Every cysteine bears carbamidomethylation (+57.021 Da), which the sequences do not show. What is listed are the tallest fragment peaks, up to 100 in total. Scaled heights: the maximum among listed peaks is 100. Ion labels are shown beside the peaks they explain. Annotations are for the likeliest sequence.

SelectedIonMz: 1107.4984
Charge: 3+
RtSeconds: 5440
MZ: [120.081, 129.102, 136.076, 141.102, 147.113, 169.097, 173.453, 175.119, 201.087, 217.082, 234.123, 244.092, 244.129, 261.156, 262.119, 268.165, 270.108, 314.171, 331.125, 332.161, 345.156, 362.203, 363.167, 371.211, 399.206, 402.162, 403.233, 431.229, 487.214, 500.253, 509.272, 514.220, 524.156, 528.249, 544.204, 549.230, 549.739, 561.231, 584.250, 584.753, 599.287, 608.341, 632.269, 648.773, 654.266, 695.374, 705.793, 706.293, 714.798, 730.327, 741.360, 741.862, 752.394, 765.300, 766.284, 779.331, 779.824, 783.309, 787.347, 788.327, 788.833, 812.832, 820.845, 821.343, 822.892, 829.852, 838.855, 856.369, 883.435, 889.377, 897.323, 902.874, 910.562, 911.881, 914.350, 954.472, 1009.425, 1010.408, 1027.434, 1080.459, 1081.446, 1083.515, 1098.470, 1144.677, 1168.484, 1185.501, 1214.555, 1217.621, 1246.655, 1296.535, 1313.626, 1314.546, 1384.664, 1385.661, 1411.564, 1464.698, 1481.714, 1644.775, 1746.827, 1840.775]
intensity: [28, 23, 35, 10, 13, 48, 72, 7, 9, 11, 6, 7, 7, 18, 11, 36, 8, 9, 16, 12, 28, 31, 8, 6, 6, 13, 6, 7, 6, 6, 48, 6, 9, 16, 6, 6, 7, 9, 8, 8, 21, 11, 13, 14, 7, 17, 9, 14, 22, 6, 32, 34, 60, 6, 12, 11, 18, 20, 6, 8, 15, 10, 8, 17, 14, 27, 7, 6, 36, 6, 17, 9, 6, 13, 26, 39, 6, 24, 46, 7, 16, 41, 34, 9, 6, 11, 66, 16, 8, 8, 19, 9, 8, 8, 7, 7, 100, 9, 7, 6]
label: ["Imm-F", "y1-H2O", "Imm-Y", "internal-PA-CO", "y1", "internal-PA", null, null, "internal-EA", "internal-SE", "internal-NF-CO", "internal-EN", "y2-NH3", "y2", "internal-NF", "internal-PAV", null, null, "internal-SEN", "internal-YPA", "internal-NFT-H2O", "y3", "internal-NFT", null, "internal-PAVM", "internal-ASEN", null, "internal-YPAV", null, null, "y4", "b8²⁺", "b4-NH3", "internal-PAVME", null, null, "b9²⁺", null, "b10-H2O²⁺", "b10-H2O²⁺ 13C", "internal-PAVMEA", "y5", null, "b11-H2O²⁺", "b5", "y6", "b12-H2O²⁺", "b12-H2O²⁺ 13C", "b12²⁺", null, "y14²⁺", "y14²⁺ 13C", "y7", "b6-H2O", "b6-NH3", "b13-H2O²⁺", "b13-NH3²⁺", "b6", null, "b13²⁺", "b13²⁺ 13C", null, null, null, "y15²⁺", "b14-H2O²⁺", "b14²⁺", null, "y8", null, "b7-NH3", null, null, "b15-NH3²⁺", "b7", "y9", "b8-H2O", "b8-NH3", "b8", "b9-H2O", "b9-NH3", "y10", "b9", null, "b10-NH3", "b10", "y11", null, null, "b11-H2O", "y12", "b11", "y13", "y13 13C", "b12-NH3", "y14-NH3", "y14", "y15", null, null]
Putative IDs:
1) QCDHLEMIASENFTYPAVMEAMGSVFTNK	near certain
Chemical formula: C143H218N36O47S4
Explained intensity: 84%
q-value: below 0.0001

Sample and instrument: Organisms in this study: Sulfurospirillum multivorans and Sulfurospirillum cavolei NBRC 109482. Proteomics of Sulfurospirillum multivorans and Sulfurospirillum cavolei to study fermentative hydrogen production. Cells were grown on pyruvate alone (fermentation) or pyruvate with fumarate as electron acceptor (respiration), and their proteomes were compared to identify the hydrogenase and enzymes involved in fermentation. Experimental condition: material: cells; extract: crude extract, short SDS gel cleanup. Proteins were subjected to digestion with trypsin. For these measurements the instrument was Orbitrap Fusion and fragmentation was done by HCD.